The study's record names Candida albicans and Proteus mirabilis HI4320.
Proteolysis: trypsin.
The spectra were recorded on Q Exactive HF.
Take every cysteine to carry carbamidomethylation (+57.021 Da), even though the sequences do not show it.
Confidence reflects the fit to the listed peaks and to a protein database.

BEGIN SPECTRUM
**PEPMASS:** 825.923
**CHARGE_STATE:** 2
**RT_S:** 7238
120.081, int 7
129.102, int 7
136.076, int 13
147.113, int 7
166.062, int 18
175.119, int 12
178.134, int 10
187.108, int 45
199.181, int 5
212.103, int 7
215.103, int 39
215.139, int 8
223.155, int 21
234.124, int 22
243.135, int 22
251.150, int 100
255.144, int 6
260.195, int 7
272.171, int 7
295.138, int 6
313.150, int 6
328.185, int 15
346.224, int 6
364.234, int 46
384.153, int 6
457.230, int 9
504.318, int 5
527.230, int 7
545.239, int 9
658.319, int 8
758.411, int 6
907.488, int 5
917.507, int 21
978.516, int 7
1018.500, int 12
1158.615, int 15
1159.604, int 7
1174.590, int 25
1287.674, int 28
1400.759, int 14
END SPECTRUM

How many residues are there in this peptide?
14 residues long.

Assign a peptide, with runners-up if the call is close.
DVLEYNPNTTMIIK (confident, 99%)

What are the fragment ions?
y1 at 147.113; y2 at 260.195; y4 at 504.318; y8 at 917.507; b2 at 215.103; b3 at 328.185; b4 at 457.230; y1-H2O at 129.102; a2 at 187.108; int PNT-H2O at 295.138; int PNT at 313.150; int PNTTM at 545.239; int PNTTMI at 658.319; imm. Y at 136.076
Probably co-isolated: LHILGVMESAISQPR (2+), giving y1 at 175.119; b2 at 251.150; y2 at 272.171; b3 at 364.234; y7 at 758.411; y9 at 1018.500; y12 at 1287.674